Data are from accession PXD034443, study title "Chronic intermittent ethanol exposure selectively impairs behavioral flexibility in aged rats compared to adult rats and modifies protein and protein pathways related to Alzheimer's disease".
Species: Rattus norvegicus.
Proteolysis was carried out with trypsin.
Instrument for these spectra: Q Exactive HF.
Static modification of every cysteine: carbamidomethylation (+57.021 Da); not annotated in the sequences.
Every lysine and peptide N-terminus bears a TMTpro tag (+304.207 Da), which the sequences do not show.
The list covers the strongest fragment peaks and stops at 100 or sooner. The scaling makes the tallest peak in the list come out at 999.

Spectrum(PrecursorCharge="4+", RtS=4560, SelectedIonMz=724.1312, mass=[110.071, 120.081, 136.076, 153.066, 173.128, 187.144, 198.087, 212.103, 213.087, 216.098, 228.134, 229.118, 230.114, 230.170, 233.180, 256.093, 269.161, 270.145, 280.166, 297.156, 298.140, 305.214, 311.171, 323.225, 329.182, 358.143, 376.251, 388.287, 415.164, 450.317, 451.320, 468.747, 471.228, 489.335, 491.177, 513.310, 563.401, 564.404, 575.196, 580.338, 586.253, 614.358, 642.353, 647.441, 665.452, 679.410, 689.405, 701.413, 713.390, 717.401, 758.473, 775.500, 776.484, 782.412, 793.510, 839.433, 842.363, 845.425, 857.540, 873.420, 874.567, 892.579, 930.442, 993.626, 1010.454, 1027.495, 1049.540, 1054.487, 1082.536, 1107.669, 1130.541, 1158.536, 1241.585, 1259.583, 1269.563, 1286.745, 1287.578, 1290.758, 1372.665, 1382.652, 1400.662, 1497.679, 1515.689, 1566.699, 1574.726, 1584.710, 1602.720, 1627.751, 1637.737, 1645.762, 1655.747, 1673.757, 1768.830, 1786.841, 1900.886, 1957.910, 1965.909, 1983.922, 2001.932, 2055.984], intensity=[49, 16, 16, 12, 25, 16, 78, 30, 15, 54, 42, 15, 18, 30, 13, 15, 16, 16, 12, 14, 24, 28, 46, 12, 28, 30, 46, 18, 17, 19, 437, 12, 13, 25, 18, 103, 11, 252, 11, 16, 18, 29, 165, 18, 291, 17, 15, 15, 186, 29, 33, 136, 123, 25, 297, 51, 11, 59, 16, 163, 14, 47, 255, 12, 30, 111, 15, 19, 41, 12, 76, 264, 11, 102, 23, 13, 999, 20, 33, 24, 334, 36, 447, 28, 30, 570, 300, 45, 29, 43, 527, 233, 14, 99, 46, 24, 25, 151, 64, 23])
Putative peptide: AHEACGPMEIDSALNTVQTLK (firm, 99%)
PTMs: only the fixed ones | Formula: C111[13C]14H207N29[15N]4O40S2 | Precursor error: -0.5 ppm | Explained intensity: 89% | Neutral mass: 2892.496 Da | Stretches of unproven order: none
Labelled peaks: b9 = 1287.58, b12-H2O = 1584.71, b13-H2O = 1655.75, b11 = 1515.69, y1 = 451.32, b10 = 1400.66, b12 = 1602.72, y4 = 793.51, y3 = 665.45, b8 = 1158.54, b6 = 930.44, y2 = 564.40, b13 = 1673.76, b4 = 713.39, b3 = 642.35, b5 = 873.42, b16-H2O = 1983.92, y4-H2O = 775.50, y4-NH3 = 776.48, b7 = 1027.50, b2 = 513.31, a9 = 1259.58, b14 = 1786.84, internal NT-H2O = 198.09, a8 = 1130.54, b16 = 2001.93, a5 = 845.43, internal NT = 216.10, imm. H = 110.07, y5 = 892.58, b1 = 376.25, internal LNT-H2O = 311.17, b15 = 1900.89, a13 = 1645.76, internal LN = 228.13, b11-H2O = 1497.68, a10 = 1372.67, internal PME = 358.14, internal QT-H2O = 212.10, a12 = 1574.73, a3 = 614.36, cleaved tag = 305.21, internal LNT = 329.18, b10-H2O = 1382.65, b9-H2O = 1269.56, internal QT = 230.11, internal PMEID = 586.25, y3-H2O = 647.44, internal GPME = 415.16, internal ID = 229.12, b14-H2O = 1768.83, y5-H2O = 874.57, internal PMEI = 471.23, y6 = 993.63, y7 = 1107.67